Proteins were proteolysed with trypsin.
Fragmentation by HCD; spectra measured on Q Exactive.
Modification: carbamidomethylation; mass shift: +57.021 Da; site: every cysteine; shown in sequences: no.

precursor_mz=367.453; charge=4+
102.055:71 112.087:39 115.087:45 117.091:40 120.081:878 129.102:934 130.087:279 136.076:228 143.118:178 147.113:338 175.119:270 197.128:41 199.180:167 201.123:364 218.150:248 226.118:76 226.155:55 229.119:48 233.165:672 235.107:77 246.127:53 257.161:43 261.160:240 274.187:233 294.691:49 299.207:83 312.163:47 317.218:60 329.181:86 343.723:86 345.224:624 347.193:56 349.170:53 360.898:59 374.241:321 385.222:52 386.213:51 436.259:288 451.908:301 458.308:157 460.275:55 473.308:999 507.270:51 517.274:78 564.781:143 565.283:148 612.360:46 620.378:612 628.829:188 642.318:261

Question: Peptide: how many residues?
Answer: Number of residues: 12.

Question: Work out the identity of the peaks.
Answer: y1+ +K 147.11; y2+ +A 218.15; y3+ +E 347.19; y4+ +I 460.28; y5++ +K 294.69; y8++ +FYD 507.27; y9++ +D 564.78; y10++ +K 628.83; y11+++ +P 451.91; y1-H2O+ 129.10; y1-NH3+ 130.09; y2-NH3+ 201.12; y3-H2O+ 329.18; b4-H2O+ 436.26; Imm-E 102.06; Imm-F 120.08; Imm-Y 136.08; y9++ isotope 565.28

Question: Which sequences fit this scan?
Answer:
1) LPKDFYDKIEAK | confident, 99%

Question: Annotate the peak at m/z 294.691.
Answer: The peak at m/z 294.691 is assigned to y5++, which represents the last 5 residues (KIEAK), charge 2+.

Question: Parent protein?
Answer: Cytoskeleton-associated protein 5 (CKAP5, Q14008, Homo sapiens), residues 280 to 291 (shared; other genes: 1).

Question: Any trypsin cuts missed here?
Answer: Cleavage did not occur after K3 and K8; the total is 2.

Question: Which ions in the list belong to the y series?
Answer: y1, y2, y3, y4, y5, y8, y9, y10 and y11.